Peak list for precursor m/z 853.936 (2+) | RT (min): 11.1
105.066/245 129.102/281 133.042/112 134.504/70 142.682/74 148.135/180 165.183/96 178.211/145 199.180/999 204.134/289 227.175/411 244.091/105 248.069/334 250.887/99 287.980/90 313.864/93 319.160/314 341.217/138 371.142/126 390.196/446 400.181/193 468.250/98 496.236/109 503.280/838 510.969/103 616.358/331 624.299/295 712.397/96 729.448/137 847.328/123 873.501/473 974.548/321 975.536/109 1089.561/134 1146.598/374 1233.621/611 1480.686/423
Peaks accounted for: 204.134 y2; 319.160 y3; 390.196 y4; 503.280 y5; 616.358 y6; 729.448 y7; 873.501 y9; 974.548 y10; 1089.561 y11; 1146.598 y12; 1233.621 y13; 1480.686 y15; 227.175 b2; 129.102 y1-H2O; 199.180 a2; 244.091 internal ADG; 248.069 internal SC(cam); 133.042 Imm-C(cam)
Candidates: {"LISC(cam)SGDTGSLILADGK": 0.99}
Elemental formula: C71H123N19O27S
Monoisotopic mass: 1705.8557 Da
Share of listed intensity explained: 74%
Bonds covered: 12 of 16
Measured neutral mass: 1705.857 Da
Residues the ladder does not order: S3-C4, G9-S10, G16-K17

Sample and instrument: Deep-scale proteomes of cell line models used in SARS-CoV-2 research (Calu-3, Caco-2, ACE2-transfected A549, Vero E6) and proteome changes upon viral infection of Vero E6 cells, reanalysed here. Proteolytic enzyme: trypsin. Mass spectrometer used: Orbitrap Fusion Lumos.